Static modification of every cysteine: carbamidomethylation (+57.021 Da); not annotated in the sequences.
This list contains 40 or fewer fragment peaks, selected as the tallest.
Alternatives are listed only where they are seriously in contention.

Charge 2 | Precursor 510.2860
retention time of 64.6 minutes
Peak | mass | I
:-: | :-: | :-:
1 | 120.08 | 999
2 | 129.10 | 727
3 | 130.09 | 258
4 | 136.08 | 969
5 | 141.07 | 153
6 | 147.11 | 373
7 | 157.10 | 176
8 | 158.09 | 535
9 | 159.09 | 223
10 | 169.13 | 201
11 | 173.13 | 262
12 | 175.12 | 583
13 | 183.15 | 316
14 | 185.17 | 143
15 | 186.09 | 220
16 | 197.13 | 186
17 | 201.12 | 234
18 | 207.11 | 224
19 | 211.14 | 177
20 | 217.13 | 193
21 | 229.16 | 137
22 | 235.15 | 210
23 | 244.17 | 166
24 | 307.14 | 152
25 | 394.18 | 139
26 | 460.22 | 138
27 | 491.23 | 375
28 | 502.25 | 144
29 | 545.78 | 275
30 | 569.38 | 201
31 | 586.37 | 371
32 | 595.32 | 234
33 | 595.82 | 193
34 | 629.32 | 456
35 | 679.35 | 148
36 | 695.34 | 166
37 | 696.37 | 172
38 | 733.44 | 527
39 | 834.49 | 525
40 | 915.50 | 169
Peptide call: NATFANILR, probability 98%
PTMs: none
Calculated monoisotopic mass: 1018.5560 Da
Error: +1.4 ppm
Intensity explained: 31%
Precursor neutral mass: 1018.557 Da
Ions assigned: y1 at 175.12 | y5 at 586.37 | y6 at 733.44 | y7 at 834.49 | b2 at 186.09 | a2 at 158.09 | immonium F at 120.08

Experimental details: Sample source (organism): Sporothrix sp. Protease: trypsin. Instrument: Orbitrap Exploris 480; fragmentation: HCD.